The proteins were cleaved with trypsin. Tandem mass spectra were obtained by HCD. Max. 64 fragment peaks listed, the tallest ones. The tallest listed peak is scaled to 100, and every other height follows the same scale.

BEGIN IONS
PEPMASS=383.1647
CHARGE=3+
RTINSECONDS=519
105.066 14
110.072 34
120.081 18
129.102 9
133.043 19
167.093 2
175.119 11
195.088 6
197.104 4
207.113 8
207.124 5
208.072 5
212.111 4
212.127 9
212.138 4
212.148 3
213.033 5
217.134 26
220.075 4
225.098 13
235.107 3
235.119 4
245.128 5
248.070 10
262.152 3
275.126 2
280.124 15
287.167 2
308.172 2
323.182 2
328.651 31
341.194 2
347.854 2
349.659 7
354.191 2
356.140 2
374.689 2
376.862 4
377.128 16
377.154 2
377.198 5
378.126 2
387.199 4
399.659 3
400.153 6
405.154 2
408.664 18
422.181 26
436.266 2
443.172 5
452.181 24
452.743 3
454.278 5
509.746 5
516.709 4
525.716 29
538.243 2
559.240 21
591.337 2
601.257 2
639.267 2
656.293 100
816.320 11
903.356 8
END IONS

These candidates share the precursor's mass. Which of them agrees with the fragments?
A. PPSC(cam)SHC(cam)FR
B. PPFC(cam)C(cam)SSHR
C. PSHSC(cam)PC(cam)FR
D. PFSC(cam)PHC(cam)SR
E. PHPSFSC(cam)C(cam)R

Answer: D
Counting the matched b and y ions gives 2 for A, 2 for B, 2 for C, 13 for D and 5 for E.

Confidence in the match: almost certain
What each peak is:
m/z 110.072: immonium H
m/z 120.081: immonium F
m/z 133.043: immonium C(cam)
m/z 175.119: y1
m/z 207.113: int(FS-CO)
m/z 207.124: int(PH-CO)
m/z 217.134: a2
m/z 220.075: int(SC(cam)-CO)
m/z 235.107: int(FS)
m/z 235.119: int(PH)
m/z 245.128: b2
m/z 248.070: int(SC(cam))
m/z 262.152: y2
m/z 280.124: y4^2
m/z 328.651: y5^2
m/z 399.659: y6-H2O^2
m/z 400.153: y6-NH3^2
m/z 405.154: y3-NH3
m/z 408.664: y6^2
m/z 422.181: y3
m/z 443.172: y7-H2O^2
m/z 452.181: y7^2
m/z 516.709: y8-H2O^2
m/z 525.716: y8^2
m/z 559.240: y4
m/z 639.267: y5-NH3
m/z 656.293: y5
m/z 816.320: y6
m/z 903.356: y7